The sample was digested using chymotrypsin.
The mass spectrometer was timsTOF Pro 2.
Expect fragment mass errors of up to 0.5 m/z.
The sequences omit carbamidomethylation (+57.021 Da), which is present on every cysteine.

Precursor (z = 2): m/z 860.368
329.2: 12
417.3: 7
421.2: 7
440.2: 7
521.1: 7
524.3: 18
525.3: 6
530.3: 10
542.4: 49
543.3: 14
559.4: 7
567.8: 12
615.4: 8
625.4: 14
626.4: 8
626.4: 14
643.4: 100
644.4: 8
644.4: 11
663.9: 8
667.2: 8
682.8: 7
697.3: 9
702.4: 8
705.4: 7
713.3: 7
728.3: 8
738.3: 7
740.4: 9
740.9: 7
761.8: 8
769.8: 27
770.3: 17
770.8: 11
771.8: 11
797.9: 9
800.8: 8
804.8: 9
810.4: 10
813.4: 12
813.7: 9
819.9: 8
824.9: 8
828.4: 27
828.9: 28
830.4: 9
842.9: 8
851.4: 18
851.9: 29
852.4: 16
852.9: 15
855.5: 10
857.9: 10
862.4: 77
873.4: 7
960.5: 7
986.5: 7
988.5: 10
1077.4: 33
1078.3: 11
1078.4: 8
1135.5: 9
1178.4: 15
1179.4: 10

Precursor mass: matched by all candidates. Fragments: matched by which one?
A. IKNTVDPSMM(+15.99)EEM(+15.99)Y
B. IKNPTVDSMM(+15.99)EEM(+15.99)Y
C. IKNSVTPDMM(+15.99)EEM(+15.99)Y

Choice C (IKNSVTPDMM(+15.99)EEM(+15.99)Y).

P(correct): 0.85
Next best: IKNSVTPDM(+15.99)MEEM(+15.99)Y 0.10
Marked peaks under the best match:
| m/z | ion |
|---|---|
| 643.4 | b6 |
| 542.4 | b5 |
| 1077.4 | y8 |
| 524.3 | b5-H2O |
| 851.4 | p-H2O^2 |
| 1178.4 | y9 |
| 625.4 | b6-H2O |
| 543.3 | b5 iso1 |
| 329.2 | y2 |
| 1078.3 | y8 iso1 |
| 855.5 | b8 |
| 1179.4 | y9 iso1 |
| 740.4 | b7 |
| 615.4 | a6 |
| 644.4 | b6 iso1 |
| 440.2 | y3-H2O |
| 986.5 | b9 |